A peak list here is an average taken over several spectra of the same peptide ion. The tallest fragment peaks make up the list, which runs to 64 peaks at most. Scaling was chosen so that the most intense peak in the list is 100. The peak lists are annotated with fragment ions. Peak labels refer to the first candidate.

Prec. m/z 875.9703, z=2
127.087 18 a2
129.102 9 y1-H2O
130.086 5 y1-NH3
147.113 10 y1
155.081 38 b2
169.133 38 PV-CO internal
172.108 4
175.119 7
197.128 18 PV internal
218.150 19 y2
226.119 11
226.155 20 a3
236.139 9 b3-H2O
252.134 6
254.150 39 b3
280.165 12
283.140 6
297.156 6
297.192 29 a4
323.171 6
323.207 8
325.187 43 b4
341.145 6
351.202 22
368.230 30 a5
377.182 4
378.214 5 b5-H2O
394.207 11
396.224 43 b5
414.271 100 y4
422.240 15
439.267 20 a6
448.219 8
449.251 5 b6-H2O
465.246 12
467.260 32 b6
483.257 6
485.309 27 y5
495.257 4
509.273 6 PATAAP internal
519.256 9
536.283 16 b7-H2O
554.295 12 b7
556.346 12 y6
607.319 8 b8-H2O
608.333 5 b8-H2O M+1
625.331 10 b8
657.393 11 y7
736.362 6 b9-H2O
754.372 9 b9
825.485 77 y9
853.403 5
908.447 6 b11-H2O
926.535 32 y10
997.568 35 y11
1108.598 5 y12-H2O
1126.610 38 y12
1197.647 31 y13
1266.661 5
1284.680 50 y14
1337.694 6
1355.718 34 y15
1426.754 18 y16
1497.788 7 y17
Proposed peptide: GPVAAASAEATPATAAPVAK - 0.99
Chemical formula: C76H127N21O26 | Calculated mass: 1749.9261 Da | Share of listed intensity explained: 85% | Protein: PTS system N-acetylglucosamine-specific EIICBA component (nagE, P09323) | Position in protein: 469-488 | Organism: Escherichia coli | Residues the ladder does not order: G1-P2, P12-A13, P17-V18

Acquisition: The biological source of the sample is Escherichia coli. Fragmentation mode: HCD.